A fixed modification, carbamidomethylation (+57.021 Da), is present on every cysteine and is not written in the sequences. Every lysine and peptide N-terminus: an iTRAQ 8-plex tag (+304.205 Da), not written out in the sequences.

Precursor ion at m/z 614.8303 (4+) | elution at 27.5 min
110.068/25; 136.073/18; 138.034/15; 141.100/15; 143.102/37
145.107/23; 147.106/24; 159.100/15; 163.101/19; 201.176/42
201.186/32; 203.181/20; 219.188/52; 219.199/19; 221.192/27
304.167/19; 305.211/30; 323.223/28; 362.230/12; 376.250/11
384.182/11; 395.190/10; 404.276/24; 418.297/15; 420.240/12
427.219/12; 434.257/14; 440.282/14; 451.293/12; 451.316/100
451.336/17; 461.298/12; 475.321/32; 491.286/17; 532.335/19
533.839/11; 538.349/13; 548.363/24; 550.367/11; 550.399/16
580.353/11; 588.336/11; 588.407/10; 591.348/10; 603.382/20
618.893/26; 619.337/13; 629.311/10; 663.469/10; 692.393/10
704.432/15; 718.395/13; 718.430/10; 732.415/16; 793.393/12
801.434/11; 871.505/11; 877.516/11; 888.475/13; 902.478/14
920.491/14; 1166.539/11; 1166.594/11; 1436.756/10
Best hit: LGGADTTMDPTLDSNLVK - 0.90
Elemental formula: C91[13C]14H178N26[15N]2O36S; Monoisotopic mass: 2455.3090 Da; Share of listed intensity explained: 25%; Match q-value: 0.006; Precursor neutral mass: 2455.292 Da
Peak annotations: 305.211 = intact tag, 418.297 = b(1), 427.219 = internal-DPTL, 451.316 = y(1), 475.321 = b(2), 532.335 = b(3), 603.382 = b(4), 663.469 = y(3), 718.395 = b(5), 801.434 = b(6)-H2O, 902.478 = b(7)-H2O, 920.491 = b(7)

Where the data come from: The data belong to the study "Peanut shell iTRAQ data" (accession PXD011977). The sample was prepared from Arachis hypogaea. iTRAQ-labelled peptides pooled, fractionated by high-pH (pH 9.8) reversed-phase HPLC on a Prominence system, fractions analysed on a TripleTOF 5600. Conditions of this sample: run type: fraction series; material: shell; extract: high-pH reversed-phase peptide fraction; itraq channels: mixed treatment conditions. The proteins were cleaved with trypsin. MS used: TripleTOF 5600.